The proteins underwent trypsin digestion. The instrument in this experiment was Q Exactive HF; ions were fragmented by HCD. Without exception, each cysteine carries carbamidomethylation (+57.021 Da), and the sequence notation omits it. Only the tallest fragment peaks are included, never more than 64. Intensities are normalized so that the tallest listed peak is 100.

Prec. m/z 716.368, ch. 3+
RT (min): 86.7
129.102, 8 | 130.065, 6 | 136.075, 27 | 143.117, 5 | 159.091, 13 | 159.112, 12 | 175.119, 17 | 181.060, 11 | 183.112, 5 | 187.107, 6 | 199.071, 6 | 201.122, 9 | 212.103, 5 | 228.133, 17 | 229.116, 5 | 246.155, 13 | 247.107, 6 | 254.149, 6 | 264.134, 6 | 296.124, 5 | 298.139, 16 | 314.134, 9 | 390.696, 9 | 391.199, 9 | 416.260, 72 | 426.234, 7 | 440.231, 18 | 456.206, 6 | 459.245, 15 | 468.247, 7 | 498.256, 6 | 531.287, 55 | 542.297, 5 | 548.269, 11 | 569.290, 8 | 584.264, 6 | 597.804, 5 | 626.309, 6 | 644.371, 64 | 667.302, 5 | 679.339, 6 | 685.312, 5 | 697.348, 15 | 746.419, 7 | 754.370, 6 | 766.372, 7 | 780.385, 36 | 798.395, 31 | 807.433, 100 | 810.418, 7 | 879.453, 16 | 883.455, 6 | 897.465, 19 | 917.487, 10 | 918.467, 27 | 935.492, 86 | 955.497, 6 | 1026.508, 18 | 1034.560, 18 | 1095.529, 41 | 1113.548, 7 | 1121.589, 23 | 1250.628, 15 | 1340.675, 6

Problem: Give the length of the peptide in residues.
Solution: The peptide is 21 residues long.

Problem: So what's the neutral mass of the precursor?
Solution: That works out to 2146.082 Da: (m/z − 1.00728) × 3.

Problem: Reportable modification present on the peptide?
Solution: Yes, this peptide has deamidation on N17.

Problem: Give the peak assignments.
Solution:
175.119	y1
246.155	y2
416.260	y4
531.287	y5
644.371	y6
807.433	y7
935.492	y8
468.247	y8^2
1034.560	y9
1121.589	y10
1250.628	y11
498.256	b5
569.290	b6
626.309	b7
697.348	b8
798.395	b9
897.465	b10
1026.508	b11
1113.548	b12
1340.675	b14
918.467	y8-NH3
679.339	b8-H2O
780.385	b9-H2O
879.453	b10-H2O
1095.529	b12-H2O
159.112	int(SV-CO)
183.112	int(TV-H2O)
187.107	int(SV)
201.122	int(TV)
228.133	int(VQ)
229.116	int(VE)
296.124	int(PDT-H2O)
314.134	int(PDT)
391.199	int(VQY)
456.206	int(PDTAA)
136.075	Y immonium

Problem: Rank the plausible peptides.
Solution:
  LPDTAAGATVESVQYLN[+0.9840]GIAR - 0.99

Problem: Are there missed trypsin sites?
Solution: None were missed.

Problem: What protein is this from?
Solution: Putative rhomboid family protein (NVIE_029200, A0A060HNY9), residues 310 to 330.

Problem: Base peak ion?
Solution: Peak m/z 807.433 -> y7: the last 7 residues (YLNGIAR), charge 1+.

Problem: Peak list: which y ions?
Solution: y1, y2, y4, y5, y6, y7, y8, y9, y10 and y11.